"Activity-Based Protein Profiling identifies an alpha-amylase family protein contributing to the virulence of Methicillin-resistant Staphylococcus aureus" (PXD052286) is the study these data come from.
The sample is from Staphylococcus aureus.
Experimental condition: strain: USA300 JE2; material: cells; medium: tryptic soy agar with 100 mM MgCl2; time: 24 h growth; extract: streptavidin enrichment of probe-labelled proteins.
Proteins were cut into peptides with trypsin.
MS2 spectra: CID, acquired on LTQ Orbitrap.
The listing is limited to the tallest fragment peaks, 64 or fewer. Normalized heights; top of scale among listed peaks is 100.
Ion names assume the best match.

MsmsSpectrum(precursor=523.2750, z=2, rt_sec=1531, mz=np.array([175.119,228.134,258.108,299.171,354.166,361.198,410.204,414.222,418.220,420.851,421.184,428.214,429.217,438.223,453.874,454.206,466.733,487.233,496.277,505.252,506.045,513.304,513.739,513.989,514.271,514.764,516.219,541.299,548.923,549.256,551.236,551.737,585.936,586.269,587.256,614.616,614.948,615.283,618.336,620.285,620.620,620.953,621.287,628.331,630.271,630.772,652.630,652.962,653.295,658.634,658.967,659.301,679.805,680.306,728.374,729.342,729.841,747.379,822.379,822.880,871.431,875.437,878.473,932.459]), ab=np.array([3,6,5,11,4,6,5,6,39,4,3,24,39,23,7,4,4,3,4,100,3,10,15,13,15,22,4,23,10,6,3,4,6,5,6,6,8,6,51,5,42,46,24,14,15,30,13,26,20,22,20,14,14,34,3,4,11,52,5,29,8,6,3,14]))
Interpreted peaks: {"y4+": 505.252, "y6+": 747.379, "y5+": 618.336, "y7-H2O++": 429.217, "y3+": 418.220, "b4+": 428.214, "b5+": 541.299, "y7++": 438.223, "p-NH3++": 514.764, "p-H2O++": 514.271, "y8+": 932.459, "b6+": 628.331, "b3+": 299.171, "a5+": 513.304, "b8+": 871.431, "y2+": 361.198, "y7+": 875.437, "b4-H2O+": 410.204, "int. QE": 258.108, "y8++": 466.733, "y1+": 175.119}
Plausible peptides:
  LGQEISGWR	0.99
Error: +0.2 ppm
Explained intensity: 48%
Bond coverage: 8 of 8
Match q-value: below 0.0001
Protein: Fumarate hydratase class II (fumC, P64172)
Residues: 195-203
Organism: Staphylococcus aureus
Residues the ladder does not order: none